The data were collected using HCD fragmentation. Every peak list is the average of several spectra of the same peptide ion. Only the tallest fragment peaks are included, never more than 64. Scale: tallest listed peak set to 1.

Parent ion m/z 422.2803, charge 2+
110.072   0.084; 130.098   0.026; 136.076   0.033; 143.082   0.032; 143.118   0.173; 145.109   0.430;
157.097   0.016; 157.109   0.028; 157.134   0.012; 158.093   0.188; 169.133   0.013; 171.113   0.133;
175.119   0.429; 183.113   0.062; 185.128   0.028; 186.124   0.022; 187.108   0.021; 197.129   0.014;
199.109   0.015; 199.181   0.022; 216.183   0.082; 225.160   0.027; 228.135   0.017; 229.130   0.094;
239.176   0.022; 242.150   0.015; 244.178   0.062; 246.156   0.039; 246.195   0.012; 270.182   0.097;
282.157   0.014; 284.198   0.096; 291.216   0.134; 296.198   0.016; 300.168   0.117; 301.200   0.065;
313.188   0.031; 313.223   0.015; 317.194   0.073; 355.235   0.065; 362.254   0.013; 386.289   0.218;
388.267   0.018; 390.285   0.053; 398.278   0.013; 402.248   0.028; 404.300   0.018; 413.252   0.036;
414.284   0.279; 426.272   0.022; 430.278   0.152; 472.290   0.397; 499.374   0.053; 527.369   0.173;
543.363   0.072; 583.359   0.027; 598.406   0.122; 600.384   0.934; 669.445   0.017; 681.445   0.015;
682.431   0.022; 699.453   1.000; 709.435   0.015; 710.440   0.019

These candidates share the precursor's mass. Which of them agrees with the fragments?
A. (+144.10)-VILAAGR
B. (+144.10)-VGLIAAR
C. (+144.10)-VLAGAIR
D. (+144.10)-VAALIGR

Pick B, (+144.10)-VGLIAAR. How many b and y ions match? 4 for A, 12 for B, 4 for C and 4 for D.

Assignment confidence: 99%
Identified fragments: 143.082 (int(AA)), 143.118 (int(GL-CO)), 145.109 (tag ion), 157.109 (y1-H2O), 157.134 (int(IA-CO)), 158.093 (y1-NH3), 171.113 (int(GL)), 175.119 (y1), 185.128 (int(IA)), 216.183 (a1), 229.130 (y2-NH3), 244.178 (b1), 246.156 (y2), 284.198 (int(GLI)), 300.168 (y3-NH3), 301.200 (b2), 317.194 (y3), 355.235 (int(GLIA)), 386.289 (a3), 413.252 (y4-NH3), 414.284 (b3), 430.278 (y4), 499.374 (a4), 527.369 (b4), 543.363 (y5), 583.359 (y6-NH3), 598.406 (b5), 600.384 (y6), 669.445 (b6)